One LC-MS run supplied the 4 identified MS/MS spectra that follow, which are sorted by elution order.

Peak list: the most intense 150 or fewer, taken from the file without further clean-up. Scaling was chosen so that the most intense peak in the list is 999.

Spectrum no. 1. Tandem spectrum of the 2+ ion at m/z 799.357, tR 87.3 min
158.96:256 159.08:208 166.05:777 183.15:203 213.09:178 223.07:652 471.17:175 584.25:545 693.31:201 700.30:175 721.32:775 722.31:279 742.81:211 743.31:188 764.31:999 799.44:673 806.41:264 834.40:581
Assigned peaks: y1+ (166.05), y2+ (223.07), y7+ (764.31), y13++ (742.81), b5+ (584.25), b7+ (834.40), y2-CH4SO+ (159.08), a2+ (183.15), a7+ (806.41), internal PD (213.09), internal PDEE (471.17), internal PDEELH (721.32), internal PDEELH isotope (722.31), y13++ isotope (743.31)
Interpretation: IPDEELHPLSDEGM(ox) (0.90)

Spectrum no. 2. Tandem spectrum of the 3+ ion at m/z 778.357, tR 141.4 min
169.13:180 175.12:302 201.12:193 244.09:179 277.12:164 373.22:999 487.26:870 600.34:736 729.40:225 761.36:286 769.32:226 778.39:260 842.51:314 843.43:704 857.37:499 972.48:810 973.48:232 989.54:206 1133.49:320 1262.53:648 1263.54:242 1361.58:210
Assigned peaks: y1+ (175.12), y3+ (373.22), y4+ (487.26), y5+ (600.34), y7+ (843.43), y8+ (972.48), b7+ (857.37), b9+ (1133.49), b10+ (1262.53), b11+ (1361.58), internal DQ (244.09), internal FE (277.12), y8+ isotope (973.48), b10+ isotope (1263.54)
Interpretation: IC(mmts)NHPFVFEEVEDQINPTR (0.90)

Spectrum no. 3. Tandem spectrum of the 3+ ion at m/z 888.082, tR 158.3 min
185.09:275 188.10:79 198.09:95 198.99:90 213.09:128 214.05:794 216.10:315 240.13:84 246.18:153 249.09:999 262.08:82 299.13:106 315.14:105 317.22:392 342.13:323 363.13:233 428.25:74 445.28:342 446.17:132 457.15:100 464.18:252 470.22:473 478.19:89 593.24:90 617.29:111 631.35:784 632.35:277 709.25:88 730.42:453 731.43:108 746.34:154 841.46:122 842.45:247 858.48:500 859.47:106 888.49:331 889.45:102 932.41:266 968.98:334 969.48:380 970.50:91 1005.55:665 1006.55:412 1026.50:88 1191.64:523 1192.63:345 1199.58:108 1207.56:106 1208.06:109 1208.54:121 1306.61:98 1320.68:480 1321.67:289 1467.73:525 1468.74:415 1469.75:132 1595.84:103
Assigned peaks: y2+ (246.18), y3+ (317.22), y4+ (445.28), y5+ (631.35), y6+ (730.42), y7+ (858.48), y8+ (1005.55), y9+ (1191.64), y10+ (1320.68), y11+ (1467.73), y12+ (1595.84), y15++ (968.98), y16++ (1026.50), y19++ (1207.56), b2+ (249.09), b3+ (363.13), b4+ (464.18), y4-NH3+ (428.25), y7-NH3+ (841.46), b2-CH4SO+ (185.09), b3-CH4SO+ (299.13), b4-H2O+ (446.17), b5-H2O+ (593.24), b6-NH3+ (709.25), internal NT-CO (188.10), internal NT-H2O (198.09), internal DP (213.09), internal NT (216.10), internal M(ox)N (262.08), internal WQ (315.14), internal PDE (342.13), internal DPDE (457.15), internal PDEK (470.22), internal NTFD (478.19), internal PDEKF (617.29), internal PDEKFE (746.34), y5+ isotope (632.35), y6+ isotope (731.43), y15++ isotope (969.48), y8+ isotope (1006.55), y19++ isotope (1208.06), y10+ isotope (1321.67), y11+ isotope (1468.74), y11+ 2nd isotope (1469.75)
Interpretation: TM(ox)NTFDPDEKFEWFQVWQAVK (0.99)

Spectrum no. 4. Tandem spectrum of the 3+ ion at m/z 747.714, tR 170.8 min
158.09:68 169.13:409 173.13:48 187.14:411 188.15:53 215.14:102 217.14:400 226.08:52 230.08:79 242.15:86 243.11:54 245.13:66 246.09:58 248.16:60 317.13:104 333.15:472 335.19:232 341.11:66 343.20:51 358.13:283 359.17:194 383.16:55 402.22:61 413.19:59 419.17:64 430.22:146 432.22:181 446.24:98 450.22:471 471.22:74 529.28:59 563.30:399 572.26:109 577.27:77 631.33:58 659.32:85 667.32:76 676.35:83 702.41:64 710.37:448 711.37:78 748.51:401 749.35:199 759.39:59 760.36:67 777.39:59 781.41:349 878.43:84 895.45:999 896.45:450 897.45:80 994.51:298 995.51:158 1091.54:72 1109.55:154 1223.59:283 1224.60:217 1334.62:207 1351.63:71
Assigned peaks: y2+ (248.16), y3+ (335.19), y4+ (450.22), y5+ (563.30), y6+ (710.37), y7+ (781.41), y8+ (895.45), y9+ (994.51), y10+ (1109.55), y11+ (1223.59), y12+ (1351.63), b2+ (245.13), b3+ (359.17), b4+ (430.22), b5+ (577.27), b6+ (676.35), b7+ (777.39), y8-NH3+ (878.43), y10-H2O+ (1091.54), y12-NH3+ (1334.62), y12-H2O++ (667.32), b4-NH3+ (413.19), b6-NH3+ (659.32), b7-H2O+ (759.39), b7-NH3+ (760.36), a2+ (217.14), a4+ (402.22), internal TI-CO (187.14), internal TI (215.14), internal ND (230.08), internal IQ (242.15), internal QN (243.11), internal MN (246.09), internal MNA (317.13), internal NAF (333.15), internal QND (358.13), internal NAFI (446.24), internal IQND (471.22), internal TI-CO isotope (188.15), y6+ isotope (711.37), y8+ isotope (896.45), y8+ 2nd isotope (897.45), y11+ isotope (1224.60)
Interpretation: LMNAFVTIQNDVNAFIDSTK (0.99)

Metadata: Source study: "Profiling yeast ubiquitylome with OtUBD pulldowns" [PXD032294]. Material from Saccharomyces cerevisiae was analysed. Recorded for this sample: material: whole cell lysate, affinity pulldown eluate; medium: YPD; time: mid-exponential phase. The proteins were cleaved with trypsin. The mass spectrometer was Q Exactive.